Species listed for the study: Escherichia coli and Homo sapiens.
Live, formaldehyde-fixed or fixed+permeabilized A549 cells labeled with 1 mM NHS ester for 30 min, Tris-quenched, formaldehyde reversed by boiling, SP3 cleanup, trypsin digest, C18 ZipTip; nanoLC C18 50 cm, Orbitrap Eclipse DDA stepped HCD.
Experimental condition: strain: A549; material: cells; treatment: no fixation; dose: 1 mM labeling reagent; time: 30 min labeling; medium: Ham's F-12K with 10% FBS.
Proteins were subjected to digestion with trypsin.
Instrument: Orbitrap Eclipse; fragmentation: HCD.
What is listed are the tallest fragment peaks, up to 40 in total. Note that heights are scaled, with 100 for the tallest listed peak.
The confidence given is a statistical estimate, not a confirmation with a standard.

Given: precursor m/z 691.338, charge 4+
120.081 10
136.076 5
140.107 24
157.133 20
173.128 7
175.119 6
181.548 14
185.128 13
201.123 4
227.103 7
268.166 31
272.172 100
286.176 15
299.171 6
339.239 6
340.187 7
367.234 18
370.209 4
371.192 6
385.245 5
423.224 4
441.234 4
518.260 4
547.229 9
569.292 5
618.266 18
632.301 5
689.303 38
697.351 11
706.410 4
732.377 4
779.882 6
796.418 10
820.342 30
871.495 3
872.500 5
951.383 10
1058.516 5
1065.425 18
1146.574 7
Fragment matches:
- y1, 175.119
- y2, 272.172
- y4, 547.229
- y5, 618.266
- y6, 689.303
- y7, 820.342
- y8, 951.383
- y9, 1065.425
- b2, 185.128
- b3, 286.176
- b4, 385.245
- b3-H2O, 268.166
- b4-H2O, 367.234
- b7-H2O, 706.410
- a2, 157.133
- internal TV-CO, 173.128
- internal TV, 201.123
- internal PE, 227.103
- internal K(+56.03)N, 299.171
- internal PEL, 340.187
- internal AK(+56.03)N, 370.209
- internal DAK(+56.03), 371.192
- internal PELT, 441.234
- internal FDAK(+56.03), 518.260
- internal PELTQ, 569.292
- internal PELTQQ, 697.351
- imm(F), 120.081
Proposed peptides:
1. ALTVPELTQQVFDAK(+56.03)NMMAAC(+57.02)DPR	0.40